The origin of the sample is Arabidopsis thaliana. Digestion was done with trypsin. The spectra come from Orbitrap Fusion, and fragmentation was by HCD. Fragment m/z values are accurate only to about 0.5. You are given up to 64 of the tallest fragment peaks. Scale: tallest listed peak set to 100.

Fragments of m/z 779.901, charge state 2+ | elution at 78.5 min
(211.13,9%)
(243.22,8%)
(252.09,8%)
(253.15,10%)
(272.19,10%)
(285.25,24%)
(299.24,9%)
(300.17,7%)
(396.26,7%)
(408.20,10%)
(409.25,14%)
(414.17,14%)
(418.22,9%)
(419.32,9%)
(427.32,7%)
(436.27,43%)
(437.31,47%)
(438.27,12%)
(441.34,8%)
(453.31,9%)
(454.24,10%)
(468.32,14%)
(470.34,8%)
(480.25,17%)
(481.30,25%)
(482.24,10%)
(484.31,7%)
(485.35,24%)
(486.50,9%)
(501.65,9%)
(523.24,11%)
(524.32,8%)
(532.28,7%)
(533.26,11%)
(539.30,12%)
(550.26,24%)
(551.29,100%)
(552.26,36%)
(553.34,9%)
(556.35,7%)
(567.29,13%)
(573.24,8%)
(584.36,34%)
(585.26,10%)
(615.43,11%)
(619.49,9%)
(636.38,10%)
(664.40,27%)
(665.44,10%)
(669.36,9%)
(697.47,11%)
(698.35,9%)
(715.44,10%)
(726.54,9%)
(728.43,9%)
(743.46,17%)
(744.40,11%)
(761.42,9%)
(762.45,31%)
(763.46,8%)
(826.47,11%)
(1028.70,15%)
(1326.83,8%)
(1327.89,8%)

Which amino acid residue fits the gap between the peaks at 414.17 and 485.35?
They sit 71.18 apart, and that matches alanine (A) (residue mass 71.04).

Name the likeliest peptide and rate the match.
NGLEAVIESDLQGLT (high)

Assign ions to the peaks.
y3-H2O = 272.19 | b3 = 285.25 | b4-H2O = 396.26 | b4 = 414.17 | y4 = 418.22 | b5-NH3 = 468.32 | b5 = 485.35 | b5 isotope = 486.50 | a6 = 556.35 | b6-NH3 = 567.29 | b6 = 584.36 | b6 isotope = 585.26 | b7 = 697.47 | y7-H2O = 715.44 | b8 = 826.47 | b10 = 1028.70 | b13 = 1326.83 | b13 isotope = 1327.89

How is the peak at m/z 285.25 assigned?
The m/z 285.25 peak is b3, meaning the first 3 residues (NGL), charge 1+.

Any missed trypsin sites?
No.

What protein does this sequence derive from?
Malate dehydrogenase, chloroplastic (At3g47520, Q9SN86), residues 355 to 369; the same sequence is also encoded elsewhere (other genes: 1).